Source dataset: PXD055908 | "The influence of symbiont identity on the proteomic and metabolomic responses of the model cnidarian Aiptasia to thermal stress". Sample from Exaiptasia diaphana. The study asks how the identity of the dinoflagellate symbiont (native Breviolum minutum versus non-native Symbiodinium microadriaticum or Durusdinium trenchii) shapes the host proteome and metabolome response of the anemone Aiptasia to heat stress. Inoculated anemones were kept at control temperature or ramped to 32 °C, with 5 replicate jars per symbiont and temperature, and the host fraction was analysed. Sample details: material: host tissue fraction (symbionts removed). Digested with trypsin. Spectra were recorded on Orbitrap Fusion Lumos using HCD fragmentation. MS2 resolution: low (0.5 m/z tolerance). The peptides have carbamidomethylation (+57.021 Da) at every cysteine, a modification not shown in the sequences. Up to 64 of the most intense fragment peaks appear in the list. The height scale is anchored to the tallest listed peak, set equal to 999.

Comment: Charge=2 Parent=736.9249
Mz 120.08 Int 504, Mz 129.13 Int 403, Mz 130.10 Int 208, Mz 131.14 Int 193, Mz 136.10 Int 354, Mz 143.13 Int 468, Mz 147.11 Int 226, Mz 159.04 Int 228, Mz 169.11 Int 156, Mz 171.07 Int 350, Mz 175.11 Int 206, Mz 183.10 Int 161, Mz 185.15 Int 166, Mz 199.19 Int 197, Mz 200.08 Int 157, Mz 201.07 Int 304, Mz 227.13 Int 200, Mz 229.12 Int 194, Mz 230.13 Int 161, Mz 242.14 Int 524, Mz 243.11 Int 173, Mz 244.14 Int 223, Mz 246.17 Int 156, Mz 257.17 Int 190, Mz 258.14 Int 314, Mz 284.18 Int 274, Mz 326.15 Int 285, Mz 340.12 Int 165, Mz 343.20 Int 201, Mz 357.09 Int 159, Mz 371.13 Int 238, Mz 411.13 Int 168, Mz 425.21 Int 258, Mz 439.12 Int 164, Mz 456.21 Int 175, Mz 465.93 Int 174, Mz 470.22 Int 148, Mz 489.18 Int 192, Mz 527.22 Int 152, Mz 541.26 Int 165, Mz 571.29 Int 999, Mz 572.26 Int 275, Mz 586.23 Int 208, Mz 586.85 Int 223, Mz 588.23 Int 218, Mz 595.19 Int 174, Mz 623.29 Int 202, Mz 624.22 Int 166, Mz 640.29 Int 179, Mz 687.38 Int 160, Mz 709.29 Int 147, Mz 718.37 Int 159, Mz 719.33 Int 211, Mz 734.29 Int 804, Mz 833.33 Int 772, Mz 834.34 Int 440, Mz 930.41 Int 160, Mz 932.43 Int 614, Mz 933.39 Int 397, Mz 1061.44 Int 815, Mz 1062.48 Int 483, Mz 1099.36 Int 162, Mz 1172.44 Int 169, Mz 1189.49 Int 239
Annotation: {"147.11": "y1 +K", "246.17": "y2 +V", "571.29": "y5 +PEV", "734.29": "y6 +Y", "833.33": "y7 +V", "932.43": "y8 +V", "1061.44": "y9 +E", "1189.49": "y10 +Q", "595.19": "y10 2+", "171.07": "b2 +GI", "284.18": "b3 +L", "541.26": "b5 +QE", "640.29": "b6 +V", "456.21": "y4-H2O", "623.29": "b6-NH3", "143.13": "a2", "136.10": "immonium Y", "572.26": "y5 iso1", "834.34": "y7 iso1", "933.39": "y8 iso1", "1062.48": "y9 iso1"}
Best candidate: GILQEVVYPEVVK - 0.99
PTMs: none | Molecular formula: C69H113N15O20 | Monoisotopic mass: 1471.8286 Da | Explained intensity: 48% | Bonds covered: 9 of 12 | Protein's organism: Exaiptasia diaphana | Stretches of unproven order: G1-I2, P9-V11